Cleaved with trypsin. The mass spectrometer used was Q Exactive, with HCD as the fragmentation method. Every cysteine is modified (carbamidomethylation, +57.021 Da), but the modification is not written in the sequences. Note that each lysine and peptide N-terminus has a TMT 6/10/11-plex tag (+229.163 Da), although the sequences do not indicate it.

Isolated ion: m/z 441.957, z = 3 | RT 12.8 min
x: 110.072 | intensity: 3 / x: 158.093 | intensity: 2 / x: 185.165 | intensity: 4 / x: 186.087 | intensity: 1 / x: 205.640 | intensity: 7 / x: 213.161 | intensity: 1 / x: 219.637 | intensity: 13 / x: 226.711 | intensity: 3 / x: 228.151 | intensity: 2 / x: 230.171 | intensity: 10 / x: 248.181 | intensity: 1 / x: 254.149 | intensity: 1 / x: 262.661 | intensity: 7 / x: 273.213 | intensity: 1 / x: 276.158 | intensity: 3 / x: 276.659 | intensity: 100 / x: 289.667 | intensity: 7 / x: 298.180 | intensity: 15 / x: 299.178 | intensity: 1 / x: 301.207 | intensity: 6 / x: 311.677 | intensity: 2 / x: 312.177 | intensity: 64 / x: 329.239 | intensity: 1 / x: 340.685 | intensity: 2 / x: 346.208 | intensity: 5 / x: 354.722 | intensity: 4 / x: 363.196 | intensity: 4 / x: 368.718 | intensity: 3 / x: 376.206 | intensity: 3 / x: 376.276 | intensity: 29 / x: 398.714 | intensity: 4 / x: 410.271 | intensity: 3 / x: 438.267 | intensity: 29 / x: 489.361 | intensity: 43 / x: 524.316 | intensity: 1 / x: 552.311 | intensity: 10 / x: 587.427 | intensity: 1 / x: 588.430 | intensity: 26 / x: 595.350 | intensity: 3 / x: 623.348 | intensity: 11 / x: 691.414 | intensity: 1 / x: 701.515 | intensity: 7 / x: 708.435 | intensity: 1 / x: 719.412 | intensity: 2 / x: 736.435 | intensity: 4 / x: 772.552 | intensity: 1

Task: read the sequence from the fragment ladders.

Precursor at m/z 441.957 and 3+, hence neutral mass 1322.849 Da.

We read the y series from the C-terminus, starting from water plus a proton (19.018):
y1 376.276: +357.258 = K(+229.16)
y2 489.361: +113.085 = L/I
y3 588.430: +99.069 = V
y4 701.515: +113.085 = L/I
y5 772.552: +71.037 = A
Subtract the last y ion from the whole peptide (MH+): 551.30 = a gap of unknown composition

The b ions, taken from the N-terminus, build up from a proton (1.007):
b1 301.207: +300.200 = A with the terminal +229.16
b2 438.267: +137.060 = H
b3 552.311: +114.044 = N
b4 623.348: +71.037 = A
b5 736.435: +113.087 = L/I
Final b -> MH+ less water: 569.41 = a gap of unknown composition

Matched peptide: AHNALVLK. Calculated mass: 1322.844 Da. Caveat: nothing in these steps tells L from I.

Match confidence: probable
Fragment assignments: H immonium 110.072 | int. NA-CO 158.093 | int. LV-CO 185.165 | int. NA 186.087 | int. LV 213.161 | b2^2 219.637 | cleaved tag 230.171 | a1 273.213 | b3^2 276.659 | b1 301.207 | b4^2 312.177 | b5^2 368.718 | y1 376.276 | a2 410.271 | b2 438.267 | y2 489.361 | a3 524.316 | b3 552.311 | y3 588.430 | a4 595.350 | b4 623.348 | y4 701.515 | a5 708.435 | b5-NH3 719.412 | b5 736.435 | y5 772.552